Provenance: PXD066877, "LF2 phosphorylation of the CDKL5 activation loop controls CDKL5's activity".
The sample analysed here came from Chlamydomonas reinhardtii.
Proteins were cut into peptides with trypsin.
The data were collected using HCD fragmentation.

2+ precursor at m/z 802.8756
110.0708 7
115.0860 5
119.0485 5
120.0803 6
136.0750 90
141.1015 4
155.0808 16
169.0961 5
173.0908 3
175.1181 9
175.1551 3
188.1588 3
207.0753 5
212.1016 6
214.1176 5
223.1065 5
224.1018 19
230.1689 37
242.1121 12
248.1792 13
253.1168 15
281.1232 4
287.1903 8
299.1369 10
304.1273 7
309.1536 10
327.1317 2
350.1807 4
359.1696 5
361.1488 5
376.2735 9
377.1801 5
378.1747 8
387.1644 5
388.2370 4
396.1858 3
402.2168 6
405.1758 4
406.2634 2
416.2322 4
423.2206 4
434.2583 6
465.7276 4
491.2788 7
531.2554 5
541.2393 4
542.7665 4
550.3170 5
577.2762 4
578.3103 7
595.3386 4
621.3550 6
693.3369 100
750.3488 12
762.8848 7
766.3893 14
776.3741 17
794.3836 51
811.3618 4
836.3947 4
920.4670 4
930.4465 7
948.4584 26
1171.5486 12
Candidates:
* [+229.1629]-GFGSDTPGPGSYYA - 0.99
Modified residues: a TMT 6/10/11-plex tag on the N-terminus | Precursor mass error: +0.6 ppm | Intensity explained: 72% | Backbone bonds with an ion: 8 of 13 | Protein's organism: Chlamydomonas reinhardtii | Neutral mass: 1603.737 Da | Order not fixed by the main ion series: P7-G8, P9-Y12, Y13-A14
Peak assignments:
120.0803  immonium F
136.0750  immonium Y
155.0808  internal PG
212.1016  internal GPG
224.1018  internal PGS-H2O
230.1689  whole tag
242.1121  internal PGS
253.1168  y2
287.1903  b1
299.1369  internal YY-CO
309.1536  internal PGPG
327.1317  internal YY
396.1858  internal PGPGS
405.1758  internal PGSY
406.2634  a2
434.2583  b2
491.2788  b3
550.3170  a4
578.3103  b4
693.3369  b5
766.3893  a6
776.3741  b6-H2O
794.3836  b6
811.3618  y8
920.4670  a8
930.4465  b8-H2O
948.4584  b8
1171.5486  b11-H2O